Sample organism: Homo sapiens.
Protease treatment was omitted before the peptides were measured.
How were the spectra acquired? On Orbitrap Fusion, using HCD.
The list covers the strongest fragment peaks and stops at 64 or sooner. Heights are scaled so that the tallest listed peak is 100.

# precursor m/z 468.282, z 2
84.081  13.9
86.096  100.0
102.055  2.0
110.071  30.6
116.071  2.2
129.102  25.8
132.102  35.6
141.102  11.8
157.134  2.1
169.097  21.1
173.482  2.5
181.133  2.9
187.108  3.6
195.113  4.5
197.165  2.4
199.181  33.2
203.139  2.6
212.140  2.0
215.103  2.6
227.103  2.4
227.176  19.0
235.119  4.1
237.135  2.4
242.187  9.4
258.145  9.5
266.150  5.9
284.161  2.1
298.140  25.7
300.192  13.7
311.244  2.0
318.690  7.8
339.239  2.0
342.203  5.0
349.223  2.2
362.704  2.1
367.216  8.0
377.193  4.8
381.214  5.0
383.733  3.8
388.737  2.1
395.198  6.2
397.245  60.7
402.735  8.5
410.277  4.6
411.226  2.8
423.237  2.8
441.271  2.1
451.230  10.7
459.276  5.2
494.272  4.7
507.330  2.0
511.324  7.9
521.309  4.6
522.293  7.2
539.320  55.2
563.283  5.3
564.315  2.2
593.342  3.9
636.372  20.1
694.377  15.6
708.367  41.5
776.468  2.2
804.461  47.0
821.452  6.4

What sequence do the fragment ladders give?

The 2+ precursor at m/z 468.282 corresponds to a neutral mass of 934.549 Da.

With water plus a proton (19.018) as the starting point, the y ladder from the C-terminus reads:
y1 132.102: +113.084 = L/I
y2 203.139: +71.037 = A
y3 300.192: +97.053 = P
y4 397.245: +97.053 = P
y(n) 694.377: +297.132 = an open gap
Between the last y ion and the whole peptide (MH+): 241.18 = a gap that could be K + L/I

b ions, from the N-terminus, starting at a proton (1.007):
b2 242.187: +241.180 = a gap that could be K + L/I
b3 339.239: +97.052 = P
b4 410.277: +71.038 = A
b5 539.320: +129.043 = E
b6 636.372: +97.052 = P
b8 804.461: +168.089 = a gap that could be A + P
Subtracting water and the last b ion from MH+: 113.09 = L/I

From these steps alone: [gap 241.180]PAEPPAL. Any L could be I.

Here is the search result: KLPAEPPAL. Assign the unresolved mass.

241.180 Da is KL, whose residues add up to 241.179.
Whole peptide: calculated 934.549 Da, measured 934.549.

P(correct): 99%
Ion assignments:
| m/z | ion |
|---|---|
| 132.102 | y1 |
| 203.139 | y2 |
| 300.192 | y3 |
| 397.245 | y4 |
| 694.377 | y7 |
| 242.187 | b2 |
| 339.239 | b3 |
| 410.277 | b4 |
| 539.320 | b5 |
| 636.372 | b6 |
| 318.690 | b6^2+ |
| 367.216 | b7^2+ |
| 804.461 | b8 |
| 402.735 | b8^2+ |
| 521.309 | b5-H2O |
| 522.293 | b5-NH3 |
| 311.244 | a3 |
| 511.324 | a5 |
| 776.468 | a8 |
| 459.276 | prec-H2O^2+ |
| 141.102 | internal PA-CO |
| 169.097 | internal PA |
| 195.113 | internal PP |
| 227.103 | internal EP |
| 266.150 | internal PPA |
| 298.140 | internal PAE |
| 411.226 | internal LPAE |
| 563.283 | internal PAEPPA |
| 84.081 | imm(K-NH3) |
| 86.096 | imm(L/I) |
| 102.055 | imm(E) |
Apparently also in the isolation window: LLDVVHPAA (2+, m/z 467.77): b2 227.176, y3 258.145, b3 342.203, b4 441.271, y5 494.272, y6 593.342, y7 708.367, y8 821.452